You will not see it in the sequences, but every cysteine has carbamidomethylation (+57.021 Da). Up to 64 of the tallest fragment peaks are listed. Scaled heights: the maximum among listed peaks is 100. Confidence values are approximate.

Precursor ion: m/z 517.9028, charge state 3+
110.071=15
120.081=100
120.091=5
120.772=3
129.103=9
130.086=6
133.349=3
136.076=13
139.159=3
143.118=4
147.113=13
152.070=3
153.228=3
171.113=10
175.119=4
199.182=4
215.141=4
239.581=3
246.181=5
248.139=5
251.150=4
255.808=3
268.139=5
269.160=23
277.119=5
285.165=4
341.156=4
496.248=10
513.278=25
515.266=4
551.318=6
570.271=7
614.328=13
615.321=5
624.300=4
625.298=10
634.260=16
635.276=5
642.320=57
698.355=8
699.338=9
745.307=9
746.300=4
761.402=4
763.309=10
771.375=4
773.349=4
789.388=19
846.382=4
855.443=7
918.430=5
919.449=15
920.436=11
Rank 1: QRIDEFESMM[+15.9949]HL
Probability correct: 0.55
Lower-ranked matches: QRIDEFESM[+15.9949]MHL 0.45
Precursor neutral mass: 1550.687 Da
Ion assignments under the best match: immonium H = 110.071, immonium F = 120.081, b4-H2O++ = 248.139, y2-H2O = 251.150, b2-NH3 = 268.139, y2 = 269.160, internal EF = 277.119, b2 = 285.165, b4-NH3 = 496.248, b4 = 513.278, y5-CH4SO = 570.271, a5 = 614.328, b5-NH3 = 625.298, b5 = 642.320, y6-H2O = 745.307, y6 = 763.309, b6-H2O = 771.375, b6 = 789.388, y7-CH4SO = 846.382, b7 = 918.430

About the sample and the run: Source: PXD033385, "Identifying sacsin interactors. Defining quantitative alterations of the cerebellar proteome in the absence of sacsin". Species listed for the study: Homo sapiens and Mus musculus. Recorded for this sample: strain: C57BL/6; material: cerebellum; genotype: Sacs knockout; extract: whole tissue lysate (8 M urea); method: Orbitrap Exploris 480. Digestion enzyme: trypsin. Fragmentation = HCD.